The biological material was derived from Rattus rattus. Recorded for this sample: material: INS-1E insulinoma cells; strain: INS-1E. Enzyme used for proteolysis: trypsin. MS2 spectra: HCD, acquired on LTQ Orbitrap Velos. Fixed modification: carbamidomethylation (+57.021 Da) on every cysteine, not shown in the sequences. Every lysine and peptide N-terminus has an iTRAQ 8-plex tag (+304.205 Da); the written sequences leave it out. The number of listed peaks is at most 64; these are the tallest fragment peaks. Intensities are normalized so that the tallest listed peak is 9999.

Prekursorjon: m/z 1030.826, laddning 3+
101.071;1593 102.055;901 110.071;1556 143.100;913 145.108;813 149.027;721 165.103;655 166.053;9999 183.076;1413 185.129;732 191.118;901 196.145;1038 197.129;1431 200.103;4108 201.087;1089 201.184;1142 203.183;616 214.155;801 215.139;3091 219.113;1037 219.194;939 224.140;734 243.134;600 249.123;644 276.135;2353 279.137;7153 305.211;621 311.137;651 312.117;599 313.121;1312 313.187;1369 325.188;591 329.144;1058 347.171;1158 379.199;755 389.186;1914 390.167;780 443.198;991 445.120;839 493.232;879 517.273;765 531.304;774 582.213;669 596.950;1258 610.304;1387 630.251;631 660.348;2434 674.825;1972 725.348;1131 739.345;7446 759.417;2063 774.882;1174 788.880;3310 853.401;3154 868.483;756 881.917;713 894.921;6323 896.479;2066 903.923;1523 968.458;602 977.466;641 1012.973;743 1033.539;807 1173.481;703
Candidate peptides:
1) PEEVHHGEEEVETFAFQAEIAQLM(ox) (0.99)
Elemental formula: C129[13C]7H204N33[15N]O46S
Calculated monoisotopic mass: 3089.4595 Da
Intensity explained: 79%
Backbone bonds with an ion: 15 of 23
Order not shown by the fragments: P1-E2, G7-E8, F16-Q22
Annotation:
| m/z | ion |
|---|---|
| 166.053 | y1 |
| 279.137 | y2 |
| 531.304 | b2 |
| 660.348 | b3 |
| 759.417 | b4 |
| 896.479 | b5 |
| 1033.539 | b6 |
| 517.273 | b6++ |
| 610.304 | b8++ |
| 674.825 | b9++ |
| 739.345 | b10++ |
| 788.880 | b11++ |
| 853.401 | b12++ |
| 903.923 | b13++ |
| 977.466 | b14++ |
| 1012.973 | b15++ |
| 215.139 | y2-CH4SO |
| 389.186 | y3-H2O |
| 390.167 | y3-NH3 |
| 894.921 | b13-H2O++ |
| 968.458 | b14-H2O++ |
| 868.483 | a5 |
| 183.076 | internal AE-H2O |
| 185.129 | internal IA |
| 191.118 | internal FA-CO |
| 200.103 | internal QA |
| 201.087 | internal AE |
| 219.113 | internal FA |
| 243.134 | internal EI |
| 249.123 | internal TF |
| 276.135 | internal FQ |
| 311.137 | internal QAE-H2O |
| 313.187 | internal IAQ |
| 329.144 | internal QAE |
| 347.171 | internal AFQ |
| 101.071 | imm Q |
| 102.055 | imm E |
| 110.071 | imm H |
| 305.211 | cleaved tag |